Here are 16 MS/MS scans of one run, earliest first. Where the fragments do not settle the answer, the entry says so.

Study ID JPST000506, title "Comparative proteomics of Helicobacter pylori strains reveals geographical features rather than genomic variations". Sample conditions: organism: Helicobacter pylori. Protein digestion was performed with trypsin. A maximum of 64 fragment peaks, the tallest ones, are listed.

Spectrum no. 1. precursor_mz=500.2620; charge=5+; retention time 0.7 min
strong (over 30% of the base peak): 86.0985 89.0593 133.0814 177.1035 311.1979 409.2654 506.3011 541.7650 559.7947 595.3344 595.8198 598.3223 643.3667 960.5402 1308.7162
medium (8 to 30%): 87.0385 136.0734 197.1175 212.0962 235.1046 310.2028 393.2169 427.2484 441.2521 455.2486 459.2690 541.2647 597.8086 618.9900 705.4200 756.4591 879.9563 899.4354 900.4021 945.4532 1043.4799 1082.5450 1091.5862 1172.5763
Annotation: imm(L/I) 86.0985 | imm(Y) 136.0734 | y3++ 197.1175 | y3 393.2169 | y4 506.3011 | b9++ 541.2647 | y10++ 595.8198 | b10++ 597.8086 | y5 643.3667
Peptide matches:
#1 VPVIYEENHLLPM(+15.99)GFVHLAFR: 90%
PTMs: oxidation on M13; Calculated monoisotopic mass: 2496.2988 Da; Precursor mass error: -10.1 ppm; Observed mass: 2496.274 Da

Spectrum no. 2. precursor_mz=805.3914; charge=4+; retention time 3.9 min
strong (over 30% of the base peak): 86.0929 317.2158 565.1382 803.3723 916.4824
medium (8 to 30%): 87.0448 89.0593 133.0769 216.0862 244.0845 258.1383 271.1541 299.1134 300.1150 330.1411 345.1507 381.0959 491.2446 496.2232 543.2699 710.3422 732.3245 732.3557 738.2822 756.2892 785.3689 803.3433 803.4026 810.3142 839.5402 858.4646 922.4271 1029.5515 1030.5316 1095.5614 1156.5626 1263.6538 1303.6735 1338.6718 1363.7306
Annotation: y3 317.2158 | y5-H2O 543.2699 | y7 732.3557 | y8-H2O 785.3689 | y8 803.4026 | y9 916.4824 | y10 1029.5515 | b25-H2O++ 1263.6538
Peptide matches:
#1 DQQGNNVATLINAHLNNDSGLIIAGNEDGIK: 60%
Observed mass: 3217.536 Da

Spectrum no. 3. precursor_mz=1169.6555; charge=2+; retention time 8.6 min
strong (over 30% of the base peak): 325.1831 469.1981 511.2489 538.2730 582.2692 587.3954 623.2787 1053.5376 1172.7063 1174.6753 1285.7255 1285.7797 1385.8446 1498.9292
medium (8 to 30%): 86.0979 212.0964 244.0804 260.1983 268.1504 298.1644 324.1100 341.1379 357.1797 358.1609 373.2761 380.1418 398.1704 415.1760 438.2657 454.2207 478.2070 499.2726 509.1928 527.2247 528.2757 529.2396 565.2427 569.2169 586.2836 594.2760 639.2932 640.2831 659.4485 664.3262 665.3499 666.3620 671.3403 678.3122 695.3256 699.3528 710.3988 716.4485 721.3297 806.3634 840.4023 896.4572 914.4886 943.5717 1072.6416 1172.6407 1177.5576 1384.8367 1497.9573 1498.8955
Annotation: imm(L/I) 86.0979 | y2 260.1983 | y3 373.2761 | b7-H2O 695.3256 | y9 943.5717 | b10 1053.5376 | y11 1172.7063 | y12 1285.7797 | y13 1384.8367
Peptide matches:
#1 TTLGPNEQLVLTQDLGALTIIK: 90%
PTMs: none; Calculated monoisotopic mass: 2337.3155 Da; Precursor mass error: -8.2 ppm; Observed mass: 2337.296 Da

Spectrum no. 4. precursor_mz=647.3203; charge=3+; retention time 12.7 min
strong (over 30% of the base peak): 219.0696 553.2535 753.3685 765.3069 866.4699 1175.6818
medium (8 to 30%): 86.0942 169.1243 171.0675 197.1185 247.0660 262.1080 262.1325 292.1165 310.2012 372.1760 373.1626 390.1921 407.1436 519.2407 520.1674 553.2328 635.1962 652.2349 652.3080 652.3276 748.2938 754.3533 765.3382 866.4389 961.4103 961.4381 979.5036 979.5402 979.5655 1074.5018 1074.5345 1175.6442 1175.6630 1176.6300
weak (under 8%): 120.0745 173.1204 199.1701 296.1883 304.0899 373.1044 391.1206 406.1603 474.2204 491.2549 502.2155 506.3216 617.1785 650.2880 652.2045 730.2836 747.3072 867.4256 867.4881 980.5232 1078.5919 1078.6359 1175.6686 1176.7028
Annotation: imm(L/I) 86.0942 | b3 304.0899 | y3-NH3 373.1626 | y3 390.1921 | b4 391.1206 | y4 553.2535 | b6 652.2349 | y5 652.3276 | b7-H2O 747.3072 | b7-NH3 748.2938 | y6 753.3685 | b7 765.3382 | y7 866.4699 | b9 961.4381 | y8 979.5402 | b10 1074.5345 | y9 1078.5919 | y10 1175.6686
Peptide matches:
#1 DMGSFNIPVIITVYQDK: 99%
PTMs: none; Calculated monoisotopic mass: 1938.9761 Da; Precursor mass error: -19.1 ppm; Observed mass: 1938.939 Da

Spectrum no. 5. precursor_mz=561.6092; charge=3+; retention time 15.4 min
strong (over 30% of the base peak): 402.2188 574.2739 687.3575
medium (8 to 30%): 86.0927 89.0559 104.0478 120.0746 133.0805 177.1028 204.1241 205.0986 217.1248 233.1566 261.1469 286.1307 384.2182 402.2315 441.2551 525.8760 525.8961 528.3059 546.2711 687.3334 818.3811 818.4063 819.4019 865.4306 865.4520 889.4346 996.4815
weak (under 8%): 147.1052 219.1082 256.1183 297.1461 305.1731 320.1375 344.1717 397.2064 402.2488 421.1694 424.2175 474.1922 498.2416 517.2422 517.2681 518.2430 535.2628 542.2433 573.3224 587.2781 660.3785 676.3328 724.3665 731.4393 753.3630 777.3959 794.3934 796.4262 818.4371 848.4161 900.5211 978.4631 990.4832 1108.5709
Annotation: imm(L/I) 86.0927 | y4-H2O 384.2182 | y4 402.2315 | GDFT internal 421.1694 | y5 517.2681 | y6 574.2739 | y7 687.3575 | b7 794.3934 | y8 818.4063 | b8 865.4520 | y9 889.4346 | b9-H2O 978.4631 | y10 990.4832 | b9 996.4815
Peptide matches:
#1 FLIGDFTAMIGDPTGK: 90%
PTMs: none; Calculated monoisotopic mass: 1681.8385 Da; Precursor mass error: -19.5 ppm; Observed mass: 1681.806 Da

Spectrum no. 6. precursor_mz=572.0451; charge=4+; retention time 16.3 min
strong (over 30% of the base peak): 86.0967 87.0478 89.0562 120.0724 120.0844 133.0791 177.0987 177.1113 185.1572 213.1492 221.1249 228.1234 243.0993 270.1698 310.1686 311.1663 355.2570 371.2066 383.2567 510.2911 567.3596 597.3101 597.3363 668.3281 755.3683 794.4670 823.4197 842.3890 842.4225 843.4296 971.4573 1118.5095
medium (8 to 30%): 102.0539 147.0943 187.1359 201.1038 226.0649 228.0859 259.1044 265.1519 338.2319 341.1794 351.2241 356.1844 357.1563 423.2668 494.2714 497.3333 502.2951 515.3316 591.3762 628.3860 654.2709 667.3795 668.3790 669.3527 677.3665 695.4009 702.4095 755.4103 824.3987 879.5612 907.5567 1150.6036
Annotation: imm(L/I) 86.0967 | imm(E) 102.0539 | b3-H2O 311.1663 | y3 423.2668 | y4 510.2911 | y8-H2O 824.3987 | y8 842.4225 | y9 971.4573
Peptide matches:
#1 TINIINTVLGQFESSASSLYK: 60%
Observed mass: 2284.151 Da

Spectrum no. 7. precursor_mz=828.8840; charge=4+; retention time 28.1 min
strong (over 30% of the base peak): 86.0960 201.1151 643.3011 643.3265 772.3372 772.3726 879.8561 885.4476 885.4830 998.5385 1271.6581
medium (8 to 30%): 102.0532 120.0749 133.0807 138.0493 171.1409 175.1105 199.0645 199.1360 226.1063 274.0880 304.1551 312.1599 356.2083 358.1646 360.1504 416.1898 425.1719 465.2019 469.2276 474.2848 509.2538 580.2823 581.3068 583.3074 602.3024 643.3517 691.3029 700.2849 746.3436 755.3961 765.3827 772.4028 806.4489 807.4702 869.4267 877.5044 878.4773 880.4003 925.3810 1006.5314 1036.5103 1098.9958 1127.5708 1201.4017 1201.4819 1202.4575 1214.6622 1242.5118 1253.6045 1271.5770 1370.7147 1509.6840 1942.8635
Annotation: imm(L/I) 86.0960 | EPLE internal 469.2276 | y5 643.3517 | y6 772.3726 | y7 885.4830 | y8 998.5385 | y11 1271.6581 | y12 1370.7147 | b18 1942.8635
Peptide matches:
#1 VVSDDC(+57.02)STHEGIEITDIAVGSELIEPLEER: 60%
Observed mass: 3311.507 Da

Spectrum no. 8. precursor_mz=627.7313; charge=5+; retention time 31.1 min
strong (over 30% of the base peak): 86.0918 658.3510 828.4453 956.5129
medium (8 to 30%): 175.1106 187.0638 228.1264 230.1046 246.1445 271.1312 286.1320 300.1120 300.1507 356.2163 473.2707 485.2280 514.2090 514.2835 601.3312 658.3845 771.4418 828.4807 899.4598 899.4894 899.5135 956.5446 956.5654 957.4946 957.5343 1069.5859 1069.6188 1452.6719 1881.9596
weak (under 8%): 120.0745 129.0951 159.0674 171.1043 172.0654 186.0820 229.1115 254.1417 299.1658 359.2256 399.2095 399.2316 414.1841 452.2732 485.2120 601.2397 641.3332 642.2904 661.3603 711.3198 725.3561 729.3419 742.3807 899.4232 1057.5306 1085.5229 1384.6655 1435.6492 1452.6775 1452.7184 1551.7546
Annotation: ALN internal 299.1658 | b3 300.1507 | y4 473.2707 | b5 485.2280 | PSDVD internal 514.2090 | PSDVDS internal 601.2397 | y5 601.3312 | y6-NH3 641.3332 | y6 658.3510 | b8-NH3 725.3561 | b8 742.3807 | y7 771.4418 | y8 828.4807 | y9 899.5135 | y10 956.5129 | y11 1069.6188 | b15-H2O 1452.6775 | b16-H2O 1551.7546
Peptide matches:
#1 DALNASGLKPSDVDSVILGNVLGAGLGQNIAR: 90%
PTMs: none; Calculated monoisotopic mass: 3133.6731 Da; Precursor mass error: -16.9 ppm; Observed mass: 3133.620 Da

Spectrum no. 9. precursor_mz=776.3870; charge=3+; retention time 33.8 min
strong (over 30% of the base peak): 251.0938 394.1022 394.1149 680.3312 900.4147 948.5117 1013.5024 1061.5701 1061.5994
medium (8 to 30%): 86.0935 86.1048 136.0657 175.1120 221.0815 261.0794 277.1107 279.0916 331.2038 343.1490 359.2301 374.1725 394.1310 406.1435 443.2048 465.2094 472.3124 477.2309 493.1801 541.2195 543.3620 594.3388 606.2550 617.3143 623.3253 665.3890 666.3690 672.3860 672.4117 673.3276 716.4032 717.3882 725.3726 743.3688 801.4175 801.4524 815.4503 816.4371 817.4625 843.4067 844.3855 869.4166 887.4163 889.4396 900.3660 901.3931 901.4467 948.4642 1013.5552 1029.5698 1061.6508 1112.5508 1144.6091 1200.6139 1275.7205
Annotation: imm(L/I) 86.0935 | y3 331.2038 | b3 374.1725 | y5 623.3253 | y6 680.3312 | b7-H2O 725.3726 | b7 743.3688 | y7 843.4067 | b9-H2O 869.4166 | b9 887.4163 | y8 900.4147 | y9 1013.5024 | y10 1112.5508
Peptide matches:
#1 EMLQGLASGIQSVIGYGYEGVR: 90%
PTMs: none; Calculated monoisotopic mass: 2326.1627 Da; Precursor mass error: -10.1 ppm; Observed mass: 2326.139 Da

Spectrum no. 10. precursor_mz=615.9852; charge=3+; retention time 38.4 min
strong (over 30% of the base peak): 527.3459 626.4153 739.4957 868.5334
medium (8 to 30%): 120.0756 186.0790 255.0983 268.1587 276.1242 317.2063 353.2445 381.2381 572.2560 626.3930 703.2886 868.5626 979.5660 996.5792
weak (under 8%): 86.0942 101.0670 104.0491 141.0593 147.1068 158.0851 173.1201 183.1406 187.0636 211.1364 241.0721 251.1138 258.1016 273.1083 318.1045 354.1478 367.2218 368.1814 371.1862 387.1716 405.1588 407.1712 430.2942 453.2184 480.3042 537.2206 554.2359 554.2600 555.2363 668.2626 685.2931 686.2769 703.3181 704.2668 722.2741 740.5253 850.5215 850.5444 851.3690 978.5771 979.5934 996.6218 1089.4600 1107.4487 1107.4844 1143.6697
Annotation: imm(L/I) 86.0942 | MFQ internal 407.1712 | y4 430.2942 | y5 527.3459 | b6-H2O 554.2600 | b6-NH3 555.2363 | b6 572.2560 | y6 626.4153 | b7-H2O 685.2931 | b7-NH3 686.2769 | b7 703.3181 | y7 739.4957 | y8-H2O 850.5444 | y8 868.5626 | y9-H2O 978.5771 | y9-NH3 979.5934 | y9 996.6218 | b10-H2O 1089.4600 | b10 1107.4844 | y10 1143.6697
Peptide matches:
#1 NASIGEMFQELVPIGIK: 90%
PTMs: none; Calculated monoisotopic mass: 1844.9706 Da; Precursor mass error: -19.9 ppm; Observed mass: 1844.934 Da

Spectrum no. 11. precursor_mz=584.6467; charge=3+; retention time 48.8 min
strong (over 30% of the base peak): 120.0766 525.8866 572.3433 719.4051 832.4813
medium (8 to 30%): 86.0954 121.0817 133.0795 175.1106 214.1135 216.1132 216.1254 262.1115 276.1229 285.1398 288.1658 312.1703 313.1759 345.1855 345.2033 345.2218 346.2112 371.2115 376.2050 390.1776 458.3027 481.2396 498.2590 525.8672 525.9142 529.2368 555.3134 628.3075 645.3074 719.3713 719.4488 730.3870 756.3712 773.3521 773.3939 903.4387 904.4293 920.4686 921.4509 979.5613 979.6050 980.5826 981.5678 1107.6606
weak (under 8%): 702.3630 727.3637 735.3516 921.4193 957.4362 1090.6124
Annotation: imm(L/I) 86.0954 | imm(F) 120.0766 | imm(F) iso1 121.0817 | b2 214.1135 | y3 345.2218 | y4 458.3027 | b5-NH3 481.2396 | b5 498.2590 | y5-NH3 555.3134 | y5 572.3433 | b6-NH3 628.3075 | y6 719.4051 | b7-NH3 756.3712 | b7 773.3939 | y7 832.4813 | b8-NH3 903.4387 | b8 920.4686 | y8 979.5613 | y9-NH3 1090.6124
Peptide matches:
#1 VNVANFQFLFNLGLR: 90%
PTMs: none; Calculated monoisotopic mass: 1750.9519 Da; Precursor mass error: -19.2 ppm; Observed mass: 1750.918 Da

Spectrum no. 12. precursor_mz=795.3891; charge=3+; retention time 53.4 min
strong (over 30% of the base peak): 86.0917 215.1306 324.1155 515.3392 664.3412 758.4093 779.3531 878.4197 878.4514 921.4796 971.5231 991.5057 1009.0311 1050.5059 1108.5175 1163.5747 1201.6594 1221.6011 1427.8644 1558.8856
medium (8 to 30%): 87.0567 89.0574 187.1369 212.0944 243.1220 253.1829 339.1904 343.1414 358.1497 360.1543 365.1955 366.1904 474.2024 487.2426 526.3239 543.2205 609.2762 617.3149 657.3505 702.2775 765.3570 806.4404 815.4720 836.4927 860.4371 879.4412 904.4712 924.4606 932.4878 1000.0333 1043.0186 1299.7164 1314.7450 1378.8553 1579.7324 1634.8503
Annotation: y7 806.4404 | y8 921.4796 | y18++ 1043.0186 | y9 1050.5059 | b10 1108.5175 | y10 1163.5747 | b11 1221.6011
Peptide matches:
#1 LSVGIEHEQDLLEDLEQAFAK: 90%
PTMs: none; Calculated monoisotopic mass: 2383.1907 Da; Precursor mass error: -19.0 ppm; Observed mass: 2383.145 Da

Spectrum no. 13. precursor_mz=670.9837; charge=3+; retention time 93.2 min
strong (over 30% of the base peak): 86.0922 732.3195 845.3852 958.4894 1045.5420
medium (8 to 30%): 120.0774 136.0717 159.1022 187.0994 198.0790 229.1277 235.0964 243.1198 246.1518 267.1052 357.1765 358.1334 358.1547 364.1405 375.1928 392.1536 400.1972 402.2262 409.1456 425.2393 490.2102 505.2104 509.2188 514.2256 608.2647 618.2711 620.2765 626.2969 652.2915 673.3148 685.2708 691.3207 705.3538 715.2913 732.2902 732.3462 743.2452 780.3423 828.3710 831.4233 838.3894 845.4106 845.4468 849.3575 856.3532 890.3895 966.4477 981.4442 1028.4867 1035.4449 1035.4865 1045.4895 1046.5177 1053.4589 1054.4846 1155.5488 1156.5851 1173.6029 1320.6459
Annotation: imm(F) 120.0774 | y2-NH3 229.1277 | y2 246.1518 | NQD internal 358.1334 | y6-NH3++ 358.1547 | y3 375.1928 | y5 618.2711 | b6-H2O 673.3148 | b6 691.3207 | y6-NH3 715.2913 | y6 732.3195 | y7-NH3 828.3710 | b7 838.3894 | y7 845.4106 | y8 958.4894 | b8 966.4477 | y9-NH3 1028.4867 | b9-H2O 1035.4865 | y9 1045.5420 | b9 1053.4589 | y10-H2O 1155.5488 | y11 1320.6459
Peptide matches:
#1 SVLEDFFQSLINQDEAR: 99%
PTMs: none; Calculated monoisotopic mass: 2009.9694 Da; Precursor mass error: -20.0 ppm; Observed mass: 2009.929 Da

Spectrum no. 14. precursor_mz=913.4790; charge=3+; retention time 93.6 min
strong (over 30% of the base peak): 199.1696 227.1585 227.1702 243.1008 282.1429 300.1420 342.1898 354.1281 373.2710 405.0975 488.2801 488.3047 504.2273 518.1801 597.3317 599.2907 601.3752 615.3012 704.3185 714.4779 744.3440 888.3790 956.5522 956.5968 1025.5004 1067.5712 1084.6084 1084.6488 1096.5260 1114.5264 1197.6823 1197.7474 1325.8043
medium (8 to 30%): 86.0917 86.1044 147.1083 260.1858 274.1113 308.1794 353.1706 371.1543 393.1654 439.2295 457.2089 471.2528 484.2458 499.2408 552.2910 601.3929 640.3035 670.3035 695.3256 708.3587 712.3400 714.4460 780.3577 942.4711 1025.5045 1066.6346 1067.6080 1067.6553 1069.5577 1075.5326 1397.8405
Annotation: y4 488.3047 | y5 601.3929 | y6 714.4779 | b8 942.4711 | b9-H2O 1025.5004 | y9-H2O 1066.6346 | y9-NH3 1067.6080 | y9 1084.6488 | b10-H2O 1096.5260 | b10 1114.5264 | y11 1325.8043
Peptide matches:
#1 LLIC(+57.02)DEPTTALDAQIQNQILDLLK: 90%
PTMs: carbamidomethylation on C4; Calculated monoisotopic mass: 2737.4572 Da; Precursor mass error: -15.3 ppm; Observed mass: 2737.415 Da

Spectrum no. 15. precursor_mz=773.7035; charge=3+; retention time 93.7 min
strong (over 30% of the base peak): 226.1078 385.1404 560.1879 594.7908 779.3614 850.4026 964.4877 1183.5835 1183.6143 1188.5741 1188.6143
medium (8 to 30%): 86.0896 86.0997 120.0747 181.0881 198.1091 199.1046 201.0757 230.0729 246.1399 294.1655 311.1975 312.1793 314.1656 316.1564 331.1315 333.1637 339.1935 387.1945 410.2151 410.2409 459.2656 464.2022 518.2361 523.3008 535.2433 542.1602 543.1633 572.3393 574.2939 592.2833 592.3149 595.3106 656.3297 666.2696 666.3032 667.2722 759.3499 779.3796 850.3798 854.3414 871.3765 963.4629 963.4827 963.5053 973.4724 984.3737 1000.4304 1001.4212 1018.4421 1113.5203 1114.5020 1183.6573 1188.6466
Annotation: b2 230.0729 | y3-NH3 316.1564 | PQIA internal 410.2409 | y5-NH3 518.2361 | b5-NH3 543.1633 | b5 560.1879 | PTLFL internal 572.3393 | y6 666.3032 | y7 779.3796 | y8 850.4026 | b8-NH3 854.3414 | b8 871.3765 | y9 963.5053 | b9-H2O 1000.4304 | b9-NH3 1001.4212 | b9 1018.4421 | b10-H2O 1113.5203 | b10-NH3 1114.5020 | y11 1188.6143
Peptide matches:
#1 DNDNTPTLFLPQIALMAMGEK: 90%
PTMs: none; Calculated monoisotopic mass: 2318.1287 Da; Precursor mass error: -17.2 ppm; Observed mass: 2318.089 Da

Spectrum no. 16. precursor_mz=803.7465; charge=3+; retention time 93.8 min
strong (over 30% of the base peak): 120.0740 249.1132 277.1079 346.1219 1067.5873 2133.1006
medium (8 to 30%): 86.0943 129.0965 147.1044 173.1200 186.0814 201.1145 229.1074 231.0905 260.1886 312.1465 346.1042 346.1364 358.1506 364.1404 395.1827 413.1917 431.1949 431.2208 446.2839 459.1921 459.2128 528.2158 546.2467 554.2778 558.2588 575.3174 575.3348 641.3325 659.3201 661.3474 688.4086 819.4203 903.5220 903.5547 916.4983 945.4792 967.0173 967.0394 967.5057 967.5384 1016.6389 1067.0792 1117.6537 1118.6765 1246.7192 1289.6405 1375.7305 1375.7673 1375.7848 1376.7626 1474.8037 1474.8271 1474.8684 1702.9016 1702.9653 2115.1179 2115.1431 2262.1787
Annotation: imm(L/I) 86.0943 | b3-H2O 346.1364 | y5 575.3348 | y8 903.5547 | y16++ 916.4983 | y17++ 967.0173 | y9 1016.6389 | y19++ 1067.0792 | y19++ iso1 1067.5873 | y11 1246.7192 | y12 1375.7673 | y12 iso1 1376.7626 | y13 1474.8271 | y15 1702.9653 | y19-H2O 2115.1431 | y20 2262.1787
Peptide matches:
#1 FESLTEDLVEETISKIESVIK: 99%
PTMs: none; Calculated monoisotopic mass: 2408.2574 Da; Precursor mass error: -16.5 ppm; Observed mass: 2408.218 Da